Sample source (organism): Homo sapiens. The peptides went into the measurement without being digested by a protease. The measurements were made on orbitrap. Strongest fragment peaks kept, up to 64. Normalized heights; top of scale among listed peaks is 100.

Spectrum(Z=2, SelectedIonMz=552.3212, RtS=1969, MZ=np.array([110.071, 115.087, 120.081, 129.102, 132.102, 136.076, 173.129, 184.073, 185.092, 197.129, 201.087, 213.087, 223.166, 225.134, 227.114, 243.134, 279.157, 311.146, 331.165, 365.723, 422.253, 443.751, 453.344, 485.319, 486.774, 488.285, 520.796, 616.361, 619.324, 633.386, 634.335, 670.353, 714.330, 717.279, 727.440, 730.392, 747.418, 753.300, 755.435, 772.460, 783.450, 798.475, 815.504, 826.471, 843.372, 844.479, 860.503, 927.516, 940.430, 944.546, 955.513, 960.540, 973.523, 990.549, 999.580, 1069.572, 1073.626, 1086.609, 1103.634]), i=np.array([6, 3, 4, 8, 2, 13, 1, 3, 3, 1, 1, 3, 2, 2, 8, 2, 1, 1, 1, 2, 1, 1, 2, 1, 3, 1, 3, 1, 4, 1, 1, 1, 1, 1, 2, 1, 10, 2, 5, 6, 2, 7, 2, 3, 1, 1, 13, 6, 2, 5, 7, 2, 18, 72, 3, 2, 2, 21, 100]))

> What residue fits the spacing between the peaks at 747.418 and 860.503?
The observed gap, 113.085, agrees with the residue mass of leucine or isoleucine (L/I), 113.084.

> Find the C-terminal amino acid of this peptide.
Leucine or isoleucine, symbol L/I.

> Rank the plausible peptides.
SRLKMRAEL
Chance of being right: 99%
Next best: none

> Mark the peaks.
132.102	y(1)
227.114	b(2)-NH3
243.134	y(2)-H2O
422.253	b(7) 2+
485.319	b(4)
486.774	b(8) 2+
488.285	y(4)
616.361	b(5)
619.324	y(5)
730.392	y(6)-NH3
747.418	y(6)
755.435	b(6)-NH3
772.460	b(6)
826.471	b(7)-NH3
860.503	y(7)
955.513	b(8)-NH3
999.580	y(8)-NH3
1103.634	p

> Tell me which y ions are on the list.
y1, y4, y5, y6 and y7.